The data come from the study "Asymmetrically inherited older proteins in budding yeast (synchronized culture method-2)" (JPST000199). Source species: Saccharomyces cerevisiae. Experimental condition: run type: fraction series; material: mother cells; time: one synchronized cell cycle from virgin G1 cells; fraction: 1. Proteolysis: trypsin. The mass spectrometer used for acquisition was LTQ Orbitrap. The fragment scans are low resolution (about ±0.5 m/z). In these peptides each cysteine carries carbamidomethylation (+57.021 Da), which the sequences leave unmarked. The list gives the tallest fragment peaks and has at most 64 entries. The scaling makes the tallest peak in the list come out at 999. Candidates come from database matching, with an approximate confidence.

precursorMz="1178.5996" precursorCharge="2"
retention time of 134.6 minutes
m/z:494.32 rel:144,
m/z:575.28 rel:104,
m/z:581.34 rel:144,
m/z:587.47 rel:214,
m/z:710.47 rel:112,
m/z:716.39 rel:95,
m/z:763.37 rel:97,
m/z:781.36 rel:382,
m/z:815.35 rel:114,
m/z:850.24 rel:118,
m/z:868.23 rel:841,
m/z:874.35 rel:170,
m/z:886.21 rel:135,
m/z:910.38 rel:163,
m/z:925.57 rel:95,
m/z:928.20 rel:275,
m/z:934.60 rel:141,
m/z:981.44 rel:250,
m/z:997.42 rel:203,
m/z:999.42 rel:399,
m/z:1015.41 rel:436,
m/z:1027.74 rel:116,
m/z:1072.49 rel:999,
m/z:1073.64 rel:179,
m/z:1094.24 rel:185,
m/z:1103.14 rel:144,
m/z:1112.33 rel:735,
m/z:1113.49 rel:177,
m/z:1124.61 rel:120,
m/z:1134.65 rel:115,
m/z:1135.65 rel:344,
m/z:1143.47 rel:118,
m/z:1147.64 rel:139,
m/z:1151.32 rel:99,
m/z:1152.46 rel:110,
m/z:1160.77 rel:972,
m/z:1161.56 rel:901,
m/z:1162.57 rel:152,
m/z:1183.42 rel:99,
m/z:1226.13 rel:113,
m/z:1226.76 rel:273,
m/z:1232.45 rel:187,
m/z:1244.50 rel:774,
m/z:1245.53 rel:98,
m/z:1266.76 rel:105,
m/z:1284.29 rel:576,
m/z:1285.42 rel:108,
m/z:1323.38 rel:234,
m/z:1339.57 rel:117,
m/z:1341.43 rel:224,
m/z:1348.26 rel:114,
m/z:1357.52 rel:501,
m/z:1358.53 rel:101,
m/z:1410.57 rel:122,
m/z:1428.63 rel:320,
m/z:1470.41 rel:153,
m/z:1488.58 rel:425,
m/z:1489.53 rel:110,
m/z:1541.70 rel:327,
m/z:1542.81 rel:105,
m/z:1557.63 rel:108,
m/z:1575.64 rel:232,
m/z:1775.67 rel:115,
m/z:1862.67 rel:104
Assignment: DIGTDEAILALATGFSAESSLFK
Match probability: 99%
Runners-up: n/a
Modified residues: none | Formula: C105H166N24O37 | Precursor mass error: +0.0 ppm | Bonds covered: 12 of 22 | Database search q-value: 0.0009 | Organism: Saccharomyces cerevisiae | Precursor neutral mass: 2355.185 Da | Order not fixed by the main ion series: D1-I8, S20-K23
Peaks accounted for:
ion	m/z
y4	494.32
y5	581.34
y11++	587.47
y6	710.47
y7	781.36
b8	815.35
y8-H2O	850.24
y8	868.23
b9-H2O	910.38
b9	928.20
b10-H2O	981.44
y9-H2O	997.42
b10	999.42
y9	1015.41
y10	1072.49
y10 isotope	1073.64
b11	1112.33
b11 isotope	1113.49
b12	1183.42
y12	1244.50
y12 isotope	1245.53
b13	1284.29
b13 isotope	1285.42
y13-H2O	1339.57
b14	1341.43
y13	1357.52
y13 isotope	1358.53
y14-H2O	1410.57
y14	1428.63
b15	1488.58
b15 isotope	1489.53
y15	1541.70
y15 isotope	1542.81
b16-H2O	1557.63
b16	1575.64
b18	1775.67
b19	1862.67